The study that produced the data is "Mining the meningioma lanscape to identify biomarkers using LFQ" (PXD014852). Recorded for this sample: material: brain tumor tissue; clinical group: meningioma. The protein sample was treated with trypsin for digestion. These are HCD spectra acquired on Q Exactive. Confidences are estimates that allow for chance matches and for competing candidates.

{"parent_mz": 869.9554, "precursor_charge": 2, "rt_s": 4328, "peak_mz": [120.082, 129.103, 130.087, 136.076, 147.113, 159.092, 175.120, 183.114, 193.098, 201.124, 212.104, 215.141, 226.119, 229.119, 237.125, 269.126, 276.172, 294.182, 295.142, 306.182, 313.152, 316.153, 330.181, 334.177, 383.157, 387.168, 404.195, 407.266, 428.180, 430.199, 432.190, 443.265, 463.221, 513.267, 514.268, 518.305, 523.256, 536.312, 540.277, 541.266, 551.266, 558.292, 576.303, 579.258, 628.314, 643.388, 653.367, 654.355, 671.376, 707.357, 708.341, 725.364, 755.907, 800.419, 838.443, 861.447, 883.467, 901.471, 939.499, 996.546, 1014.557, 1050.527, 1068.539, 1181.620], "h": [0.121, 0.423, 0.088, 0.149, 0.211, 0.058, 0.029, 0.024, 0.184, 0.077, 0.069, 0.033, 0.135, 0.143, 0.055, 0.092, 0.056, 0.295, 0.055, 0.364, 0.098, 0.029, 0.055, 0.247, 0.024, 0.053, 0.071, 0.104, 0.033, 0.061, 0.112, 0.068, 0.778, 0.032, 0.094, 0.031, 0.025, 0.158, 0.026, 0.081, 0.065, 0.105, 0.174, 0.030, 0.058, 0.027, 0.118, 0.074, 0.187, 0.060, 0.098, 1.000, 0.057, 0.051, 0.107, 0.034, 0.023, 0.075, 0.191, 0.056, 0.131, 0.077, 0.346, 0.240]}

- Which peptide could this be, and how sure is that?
  LDSNKIETIPNGYFK
Assignment confidence: firm, 99%

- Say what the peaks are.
  - imm(F), 120.082
- y1-18, 129.103
- y1-17, 130.087
- imm(Y), 136.076
- y1, 147.113
- a2, 201.124
- int(PN), 212.104
- int(TI), 215.141
- b2, 229.119
- int(PNG), 269.126
- y2-18, 276.172
- y2, 294.182
- b3, 316.153
- int(SNK), 330.181
- b4, 430.199
- int(PNGY), 432.190
- int(SNKI), 443.265
- y4, 514.268
- b5-18, 540.277
- b5-17, 541.266
- b5, 558.292
- int(PNGYF), 579.258
- y5, 628.314
- b6-18, 653.367
- b6-17, 654.355
- b6, 671.376
- y6-17, 708.341
- y6, 725.364
- y13^2, 755.907
- b7, 800.419
- y7, 838.443
- precursor-17^2, 861.447
- b8-18, 883.467
- b8, 901.471
- y8, 939.499
- b9-18, 996.546
- b9, 1014.557
- y9-18, 1050.527
- y9, 1068.539
- y10, 1181.620